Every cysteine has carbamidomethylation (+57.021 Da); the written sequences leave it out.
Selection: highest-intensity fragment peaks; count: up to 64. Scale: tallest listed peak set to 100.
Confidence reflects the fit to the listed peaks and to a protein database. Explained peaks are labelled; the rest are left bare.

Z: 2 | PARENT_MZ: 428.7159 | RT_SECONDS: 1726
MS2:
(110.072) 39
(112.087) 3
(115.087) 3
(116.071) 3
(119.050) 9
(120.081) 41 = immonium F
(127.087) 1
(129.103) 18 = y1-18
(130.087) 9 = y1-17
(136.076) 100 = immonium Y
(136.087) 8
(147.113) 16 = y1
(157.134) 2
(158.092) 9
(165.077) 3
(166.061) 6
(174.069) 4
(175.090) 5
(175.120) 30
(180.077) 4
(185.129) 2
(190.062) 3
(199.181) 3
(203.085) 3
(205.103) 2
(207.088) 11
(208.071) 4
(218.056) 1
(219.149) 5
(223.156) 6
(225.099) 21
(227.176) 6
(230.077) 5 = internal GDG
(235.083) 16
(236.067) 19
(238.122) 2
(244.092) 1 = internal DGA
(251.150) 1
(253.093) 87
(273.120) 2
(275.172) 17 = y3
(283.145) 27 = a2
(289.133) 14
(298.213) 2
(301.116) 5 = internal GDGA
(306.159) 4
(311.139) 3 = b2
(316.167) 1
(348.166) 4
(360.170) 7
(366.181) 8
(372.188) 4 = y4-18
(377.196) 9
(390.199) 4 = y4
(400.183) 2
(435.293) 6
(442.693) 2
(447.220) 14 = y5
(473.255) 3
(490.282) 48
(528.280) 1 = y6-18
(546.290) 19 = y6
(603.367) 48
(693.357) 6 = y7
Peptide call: YFVGDGAK
Estimated confidence: 0.99
Formula: C40H57N9O12
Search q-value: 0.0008
Protein match: phosphoglycolate phosphatase (FUT82_07355, A0A0B7GTT1)
Order not shown by the fragments: G6-A7
Likely interfering peptide: DHILAMR, charge 2, m/z 428.23; its peaks: y1 175.120, b2 253.093, y2 306.159, b3 366.181, y3 377.196, y4 490.282, y5 603.367

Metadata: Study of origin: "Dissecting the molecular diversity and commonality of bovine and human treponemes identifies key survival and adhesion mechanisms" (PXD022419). Sample details: material: cell pellet. The digest was prepared with trypsin. Instrument | Q Exactive.